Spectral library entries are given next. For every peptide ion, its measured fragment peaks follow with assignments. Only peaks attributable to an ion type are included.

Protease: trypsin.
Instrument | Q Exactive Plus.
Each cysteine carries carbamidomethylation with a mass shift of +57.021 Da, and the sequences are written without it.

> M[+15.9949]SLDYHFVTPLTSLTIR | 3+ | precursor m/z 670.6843
<pre>
171.076	3 b(2)-CH4SO
171.113	2 int(TP-CO)
173.128	3 int(SL-CO)
175.119	18 y(1)
183.149	23 int(PL-CO)
199.106	2 int(TP)
201.123	2 int(SL)
207.079	10 a(2)
211.144	12 int(PL)
235.074	18 b(2)
257.139	2 int(HF-CO)
284.160	3 b(3)-CH4SO
285.133	3 int(HF)
288.202	22 y(2)
294.180	3 int(TPL-H2O)
301.129	8 int(YH)
312.190	7 int(TPL)
348.158	4 b(3)
382.156	4 b(6)^2
389.250	13 y(3)
416.156	10 int(DYH)
441.775	7 y(8)-H2O^2
448.196	8 int(YHF)
450.777	4 y(8)^2
455.691	4 b(7)^2
463.187	4 b(4)
502.331	12 y(4)
546.739	3 b(9)-H2O^2
563.223	4 int(DYHF)
589.366	36 y(5)
690.413	83 y(6)
699.310	8 b(6)-CH4SO
763.312	19 b(6)
803.494	27 y(7)
846.377	3 b(7)-CH4SO
882.537	4 y(8)-H2O
900.549	100 y(8)
910.376	9 b(7)
945.445	7 b(8)-CH4SO
1001.599	28 y(9)
1009.439	10 b(8)
1092.483	7 b(9)-H2O
1100.666	25 y(10)
1110.486	7 b(9)
1247.731	15 y(11)
</pre>
Assignment confidence: 0.99

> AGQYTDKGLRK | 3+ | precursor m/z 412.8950
<pre>
86.097	59 imm L/I
101.071	53 a(2)
129.066	35 b(2)
129.103	100 y(1)-H2O
130.087	11 y(1)-NH3
136.076	52 imm Y
147.113	38 y(1)
473.320	39 y(4)
546.290	13 y(9)-NH3^2
583.321	32 y(10)^2
601.411	19 y(5)
716.441	14 y(6)
817.485	12 y(7)
980.554	12 y(8)
</pre>
Assignment confidence: 0.99